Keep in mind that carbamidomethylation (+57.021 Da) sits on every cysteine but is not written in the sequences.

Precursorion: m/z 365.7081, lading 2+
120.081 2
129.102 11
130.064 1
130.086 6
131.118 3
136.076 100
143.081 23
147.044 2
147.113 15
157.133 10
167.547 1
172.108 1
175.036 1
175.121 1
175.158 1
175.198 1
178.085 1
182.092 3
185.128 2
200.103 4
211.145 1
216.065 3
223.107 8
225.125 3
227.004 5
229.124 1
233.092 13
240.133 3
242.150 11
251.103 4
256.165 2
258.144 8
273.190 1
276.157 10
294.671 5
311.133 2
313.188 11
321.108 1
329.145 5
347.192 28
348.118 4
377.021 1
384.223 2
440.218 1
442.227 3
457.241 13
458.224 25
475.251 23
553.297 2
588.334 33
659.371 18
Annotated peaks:
129.10 → y1-H2O
130.09 → y1-NH3
143.08 → b2
147.11 → y1
157.13 → AI-CO internal
172.11 → QA-CO internal
185.13 → AI internal
200.10 → QA internal
229.12 → y4-H2O²⁺
242.15 → IQ internal
256.17 → b3
258.14 → y2-H2O
276.16 → y2
294.67 → y5²⁺
311.13 → QAE-H2O internal
313.19 → AIQ internal
329.15 → QAE internal
347.19 → y3
384.22 → b4
442.23 → IQAE internal
457.24 → y4-H2O
458.22 → y4-NH3
475.25 → y4
588.33 → y5
659.37 → y6
Best match: AAIQAEK (very strong)
Elemental formula: C31H55N9O11
Calculated monoisotopic mass: 729.4021 Da
Matched intensity: 62%
Measured neutral mass: 729.402 Da

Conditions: The sample is from Homo sapiens. Cleavage enzyme: trypsin. Recorded with HCD fragmentation (instrument: Orbitrap Exploris 480).